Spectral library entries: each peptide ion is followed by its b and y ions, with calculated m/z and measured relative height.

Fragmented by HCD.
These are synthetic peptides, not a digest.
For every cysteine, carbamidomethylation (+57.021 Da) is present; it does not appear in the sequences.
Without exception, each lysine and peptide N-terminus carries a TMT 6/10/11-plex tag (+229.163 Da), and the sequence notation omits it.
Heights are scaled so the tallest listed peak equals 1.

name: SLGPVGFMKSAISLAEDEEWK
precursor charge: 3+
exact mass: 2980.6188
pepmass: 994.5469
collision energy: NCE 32
317.20;0.640 b1
376.28;0.830 y1
430.29;0.610 b2
487.31;0.540 b3
562.36;0.840 y2
584.36;0.030 b4
683.43;0.330 b5
688.41;0.500 b9 2+
691.40;0.370 y3
731.93;0.470 b10 2+
740.45;0.160 b6
767.45;0.980 b11 2+
820.44;0.800 y4
823.99;1.000 b12 2+
867.50;0.760 b13 2+
887.52;0.200 b7
924.05;0.470 b14 2+
935.47;0.390 y5
959.57;0.450 b15 2+
982.54;0.190 y13 2+
1018.56;0.160 b8
1024.09;0.340 b16 2+
1048.06;0.130 y14 2+
1064.51;0.420 y6
1081.60;0.650 b17 2+
1121.60;0.090 y15 2+
1135.55;0.650 y7
1146.12;0.230 b18 2+
1150.11;0.300 y16 2+
1199.64;0.050 y17 2+
1210.64;0.430 b19 2+
1248.17;0.270 y18 2+
1276.68;0.440 y19 2+
1303.68;0.100 b20 2+
1333.22;0.200 y20 2+
1335.66;0.700 y9
1375.82;0.040 b9
1448.75;0.230 y10
1462.85;0.030 b10
1519.78;0.130 y11
1533.89;0.040 b11
1606.82;0.170 y12
1646.97;0.050 b12

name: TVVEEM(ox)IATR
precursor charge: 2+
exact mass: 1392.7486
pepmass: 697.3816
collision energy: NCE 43
175.12;1.000 y1
276.17;0.150 y2
331.22;0.470 b1
347.20;0.120 y3
430.29;0.540 b2
460.29;0.180 y4
529.35;0.510 b3
658.40;0.720 b4
787.44;0.860 b5
934.48;0.110 b6

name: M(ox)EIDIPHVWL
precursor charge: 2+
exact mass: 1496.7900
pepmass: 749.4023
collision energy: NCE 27
318.18;0.030 y2
417.25;0.020 y3
541.28;1.000 b7 2+
554.31;0.020 y4
590.82;0.870 b8 2+
619.33;0.020 b3
651.36;0.110 y5
683.85;0.260 b9 2+
734.36;0.150 b4
764.45;0.060 y6
847.44;0.250 b5
944.50;0.020 b6
1081.55;0.040 b7
1180.62;0.020 b8

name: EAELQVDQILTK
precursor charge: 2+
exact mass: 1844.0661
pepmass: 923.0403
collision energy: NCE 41
359.21;0.510 b1
376.28;0.380 y1
430.25;0.340 b2
477.32;0.410 y2
559.29;1.000 b3
590.41;0.340 y3
672.38;0.470 b4
703.49;0.100 y4
800.44;0.540 b5
831.55;0.130 y5
899.50;0.130 b6
946.58;0.090 y6
1014.53;0.380 b7
1045.65;0.050 y7
1142.59;0.190 b8
1173.70;0.030 y8
1255.67;0.050 b9
1286.79;0.020 y9
1368.76;0.020 b10
1486.87;0.010 y11

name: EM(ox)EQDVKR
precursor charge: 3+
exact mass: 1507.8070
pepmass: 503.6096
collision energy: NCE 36
175.12;0.440 y1
266.69;0.040 y2 2+
316.23;1.000 y3 2+
359.21;0.090 b1
373.74;0.040 y4 2+
437.77;0.280 y5 2+
502.29;0.100 y6 2+
506.25;0.040 b2
575.81;0.020 y7 2+
635.29;0.050 b3
667.85;0.100 b7 2+
878.38;0.110 b5

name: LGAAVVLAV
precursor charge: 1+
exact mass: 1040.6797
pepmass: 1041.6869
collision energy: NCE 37
343.25;0.160 b1
400.28;0.180 b2
471.31;0.470 b3
542.35;1.000 b4
641.42;0.790 b5
740.49;0.420 b6
853.57;0.120 b7
924.61;0.030 b8

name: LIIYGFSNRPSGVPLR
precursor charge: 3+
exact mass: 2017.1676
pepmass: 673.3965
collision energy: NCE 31
175.12;1.000 y1
271.18;0.045 y5 2+
288.20;0.023 y2
343.25;0.568 b1
363.22;0.114 y7 2+
385.26;0.205 y3
441.27;0.034 y8 2+
456.34;0.364 b2
484.32;0.023 y4
498.29;0.057 y9 2+
541.35;0.045 y5
541.81;0.034 y10 2+
569.42;0.341 b3
628.38;0.091 y6
643.85;0.136 y12 2+
647.38;0.534 b9 2+
725.43;0.989 y7
732.49;0.159 b4
739.42;0.034 b11 2+
767.93;0.182 b12 2+
781.93;0.398 y14 2+
789.51;0.295 b5
817.47;0.818 b13 2+
838.47;0.659 y15 2+
865.99;0.136 b14 2+
922.54;0.739 b15 2+
936.58;0.148 b6
1023.61;0.068 b7
1137.65;0.045 b8

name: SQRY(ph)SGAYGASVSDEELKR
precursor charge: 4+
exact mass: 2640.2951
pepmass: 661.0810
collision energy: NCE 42
175.12;0.480 y1
266.69;0.040 y2 2+
301.18;0.100 b3 2+
317.20;0.080 b1
323.23;0.210 y3 2+
387.76;0.280 y4 2+
422.70;0.040 b4 2+
445.26;0.070 b2
452.28;1.000 y5 2+
466.22;0.050 b5 2+
494.73;0.110 b6 2+
509.79;0.050 y6 2+
530.24;0.210 b7 2+
553.31;0.170 y7 2+
602.84;0.060 y8 2+
611.78;0.130 b8 2+
640.29;0.370 b9 2+
646.36;0.210 y9 2+
675.81;0.210 b10 2+
681.87;0.120 y10 2+
710.39;0.300 y11 2+
719.32;0.130 b11 2+
791.92;0.140 y12 2+
823.07;0.100 b18 3+
827.44;0.070 y13 2+
855.95;0.080 y14 2+
869.89;0.130 b14 2+
899.46;0.050 y15 2+
903.55;0.030 y5
934.41;0.030 b15 2+
988.45;0.020 b6
998.93;0.020 b16 2+
1018.57;0.030 y6
1059.48;0.040 b7
1105.61;0.080 y7
1222.55;0.030 b8

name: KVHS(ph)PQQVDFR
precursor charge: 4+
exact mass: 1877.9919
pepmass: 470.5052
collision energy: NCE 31
175.12;0.330 y1
275.19;0.020 b3 3+
294.22;0.030 b1 2+
322.19;1.000 y2
343.75;0.120 b2 2+
412.28;0.170 b3 2+
437.21;0.220 y3
445.23;0.040 y7 2+
536.28;0.180 y4
544.31;0.030 b5 2+
608.34;0.060 b6 2+
664.34;0.250 y5
686.50;0.030 b2
792.40;0.030 y6

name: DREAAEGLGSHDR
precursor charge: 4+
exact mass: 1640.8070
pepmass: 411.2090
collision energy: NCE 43
175.12;0.950 y1
214.11;0.570 y3 2+
251.15;0.180 b2 2+
257.62;0.140 y4 2+
286.13;0.060 y5 2+
290.15;0.610 y2
315.67;0.240 b3 2+
342.67;0.060 y6 2+
345.20;0.140 b1
351.19;0.310 b4 2+
371.19;0.020 y7 2+
386.71;0.510 b5 2+
427.20;0.320 y3
451.23;1.000 b6 2+
479.74;0.980 b7 2+
501.30;0.010 b2
514.24;0.190 y4
564.80;0.070 b9 2+
571.26;0.420 y5
630.34;0.010 b3
684.34;0.260 y6
701.38;0.030 b4
741.36;0.030 y7
772.42;0.030 b5
901.46;0.030 b6
941.44;0.030 y9
958.48;0.070 b7